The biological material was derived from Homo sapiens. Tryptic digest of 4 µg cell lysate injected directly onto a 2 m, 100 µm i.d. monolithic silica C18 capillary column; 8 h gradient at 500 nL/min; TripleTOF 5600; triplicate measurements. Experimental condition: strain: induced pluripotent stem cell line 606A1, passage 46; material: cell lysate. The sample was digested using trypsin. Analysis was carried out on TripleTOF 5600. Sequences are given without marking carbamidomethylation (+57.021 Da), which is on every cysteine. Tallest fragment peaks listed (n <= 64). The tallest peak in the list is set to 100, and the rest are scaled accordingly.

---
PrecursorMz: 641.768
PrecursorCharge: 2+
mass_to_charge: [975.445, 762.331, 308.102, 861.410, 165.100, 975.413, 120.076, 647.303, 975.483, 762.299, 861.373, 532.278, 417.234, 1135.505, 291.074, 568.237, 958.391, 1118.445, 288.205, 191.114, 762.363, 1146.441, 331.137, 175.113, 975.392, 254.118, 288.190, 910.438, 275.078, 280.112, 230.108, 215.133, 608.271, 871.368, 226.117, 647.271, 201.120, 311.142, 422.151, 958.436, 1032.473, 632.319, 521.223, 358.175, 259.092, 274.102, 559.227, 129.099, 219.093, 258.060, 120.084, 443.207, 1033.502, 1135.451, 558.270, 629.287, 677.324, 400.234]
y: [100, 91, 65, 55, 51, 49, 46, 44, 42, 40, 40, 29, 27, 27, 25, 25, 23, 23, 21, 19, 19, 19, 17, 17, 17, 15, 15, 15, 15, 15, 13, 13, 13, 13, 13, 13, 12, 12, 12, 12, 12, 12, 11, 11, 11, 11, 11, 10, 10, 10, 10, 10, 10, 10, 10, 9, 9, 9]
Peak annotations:
288.205	y2
532.278	y4
647.303	y5
762.331	y6
861.410	y7
975.445	y8
1135.451	y9
568.237	y9^2
308.102	b2
422.151	b3
521.223	b4
629.287	y5-H2O
1118.445	y9-NH3
559.227	y9-H2O^2
280.112	a2
120.084	immonium F
Putative IDs:
1. FCNVDDDELR (prob. 0.99)
Intensity explained: 40%
Cleavages seen: 7 of 9
Protein: Cullin-associated NEDD8-dissociated protein 1 (CAND1, Q86VP6)
Organism: Homo sapiens
Measured neutral mass: 1281.521 Da